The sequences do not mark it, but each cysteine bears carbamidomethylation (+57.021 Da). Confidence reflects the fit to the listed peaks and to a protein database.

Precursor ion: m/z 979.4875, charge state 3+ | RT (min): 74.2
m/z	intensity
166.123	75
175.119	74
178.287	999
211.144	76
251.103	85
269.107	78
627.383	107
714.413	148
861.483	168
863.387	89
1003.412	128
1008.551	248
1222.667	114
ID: MHGLGNDFMVVDAVTQNVFFSPELIR (90%)
PTMs: none
Mass error: +1.6 ppm
Matched intensity: 40%
Cleavages seen: 7 of 25
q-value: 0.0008
Protein's organism: Escherichia coli
Assignments:
- 175.119: y1
- 269.107: b2
- 627.383: y5
- 714.413: y6
- 861.483: y7
- 1003.412: b9
- 1008.551: y8

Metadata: Source species: Escherichia coli. The study develops and validates false-discovery-rate estimation for protein-protein interactions identified by crosslinking mass spectrometry in E. coli. In this dataset, complexes affinity-purified from E. coli K12 strains with endogenously SPA-tagged RpoB, NusG or YacL were crosslinked with the photoactivatable crosslinker sulfo-SDA. Crosslinked peptides were separated by size exclusion and acquired per fraction in duplicate injections to map the binding site of YacL on RNA polymerase. Recorded for this sample: run type: fraction series; strain: K12; material: affinity pull-down eluate from cell lysate; genotype: SPA-tagged nusG; treatment: anti-FLAG pull-down, bait NusG; extract: sulfo-SDA crosslinked tryptic peptides, peptide size exclusion fraction; fraction: SEC fraction 06. Digestion: trypsin. Which instrument? Orbitrap Fusion Lumos.